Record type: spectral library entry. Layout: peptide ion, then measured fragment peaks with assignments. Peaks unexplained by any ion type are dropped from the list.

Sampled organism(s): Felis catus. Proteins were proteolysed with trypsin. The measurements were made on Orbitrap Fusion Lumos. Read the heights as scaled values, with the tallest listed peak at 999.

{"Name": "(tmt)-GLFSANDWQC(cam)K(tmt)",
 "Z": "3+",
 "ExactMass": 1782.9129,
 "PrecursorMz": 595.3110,
 "peaks": [[101.071, 102, "immonium Q"], [120.080, 506, "immonium F"], [159.091, 657, "immonium W"], [230.170, 785, "tag ion"], [376.276, 999, "y1"], [400.276, 231, "b2"], [536.306, 888, "y2"], [547.344, 247, "b3"], [634.373, 277, "b4"], [647.338, 273, "y3-NH3"], [664.364, 460, "y3"], [705.410, 292, "b5"], [819.457, 127, "b6"], [934.481, 874, "b7"]]}
Assignment confidence: 99%

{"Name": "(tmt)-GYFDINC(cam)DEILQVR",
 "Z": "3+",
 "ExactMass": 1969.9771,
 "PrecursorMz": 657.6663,
 "peaks": [[120.081, 61, "immonium F"], [133.043, 65, "immonium C(cam)"], [175.119, 79, "y1"], [228.135, 23, "int. IN"], [230.170, 61, "tag ion"], [242.150, 33, "int. LQ"], [245.076, 33, "int. DE"], [257.160, 28, "y2-NH3"], [274.187, 69, "y2"], [276.065, 44, "int. C(cam)D"], [287.192, 30, "b1"], [384.235, 20, "y3-H2O"], [385.220, 37, "y3-NH3"], [390.108, 25, "int. NC(cam)D"], [402.246, 125, "y3"], [405.107, 42, "int. C(cam)DE"], [422.260, 36, "a2"], [450.255, 134, "b2"], [515.330, 307, "y4"], [569.328, 35, "a3"], [597.323, 105, "b3"], [628.414, 177, "y5"], [712.350, 999, "b4"], [739.445, 54, "y6-H2O"], [757.455, 181, "y6"], [797.439, 29, "a5"], [825.434, 184, "b5"], [872.482, 183, "y7"], [911.479, 23, "a6"], [939.476, 137, "b6"], [1032.512, 123, "y8"], [1129.529, 36, "y9-NH3"], [1146.554, 73, "y9"], [1197.509, 31, "b8-NH3"], [1214.526, 31, "b8"], [1326.542, 20, "b9-NH3"], [1343.575, 42, "b9"]]}
Assignment confidence: 99%

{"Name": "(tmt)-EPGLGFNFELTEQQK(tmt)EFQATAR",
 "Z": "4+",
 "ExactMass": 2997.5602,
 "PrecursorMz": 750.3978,
 "peaks": [[120.081, 999, "immonium F"], [175.119, 151, "y1"], [230.170, 462, "tag ion"], [243.134, 127, "int. EL"], [262.119, 199, "int. FN"], [331.218, 97, "a1"], [359.213, 313, "b1"], [513.287, 312, "b3"], [598.376, 182, "a4"], [626.371, 436, "b4"], [683.393, 741, "b5"], [693.367, 112, "y6"], [709.883, 151, "y10-NH3++"], [718.394, 202, "y10++"], [782.922, 227, "y11++"], [822.408, 142, "y7"], [830.459, 250, "b6"], [833.440, 388, "y12++"], [833.943, 478, "y12++ isotope"], [881.475, 110, "y13-NH3++"], [889.982, 277, "y13++"], [890.489, 438, "y13++ isotope"], [944.504, 348, "b7"], [954.504, 285, "y14++"], [1028.036, 160, "y15++"], [1028.536, 253, "y15++ isotope"]]}
Assignment confidence: 99%

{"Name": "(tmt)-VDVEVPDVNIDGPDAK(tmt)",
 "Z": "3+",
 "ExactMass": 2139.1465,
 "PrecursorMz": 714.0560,
 "peaks": [[155.081, 15, "int. GP"], [185.092, 49, "int. PD-CO"], [200.139, 59, "int. NI-CO"], [213.087, 320, "int. PD"], [214.118, 33, "int. VN"], [228.134, 31, "int. NI"], [229.118, 16, "int. VE"], [230.170, 181, "tag ion"], [270.108, 28, "int. DGP"], [284.124, 26, "int. PDA"], [301.244, 25, "a1"], [312.155, 107, "int. VPD"], [321.195, 15, "y4-H2O++"], [329.238, 48, "b1"], [330.199, 127, "y4++"], [358.710, 39, "y5++"], [376.275, 262, "y1"], [426.198, 227, "int. PDVN"], [444.265, 148, "b2"], [447.312, 429, "y2"], [515.339, 14, "a3"], [539.282, 30, "int. PDVNI"], [543.334, 106, "b3"], [562.339, 169, "y3"], [644.381, 70, "a4"], [654.306, 31, "int. PDVNID"], [659.391, 217, "y4"], [672.375, 808, "b4"], [698.404, 16, "y5-H2O"], [716.413, 506, "y5"], [743.448, 118, "a5"], [753.432, 31, "b5-H2O"], [771.443, 999, "b5"], [813.428, 97, "y6-H2O"], [831.439, 441, "y6"], [944.523, 65, "y7"], [965.516, 16, "b7-H2O"], [983.522, 394, "b7"], [1058.563, 38, "y8"], [1082.588, 76, "b8"], [1168.633, 18, "a9"], [1196.632, 167, "b9"]]}
Assignment confidence: 99%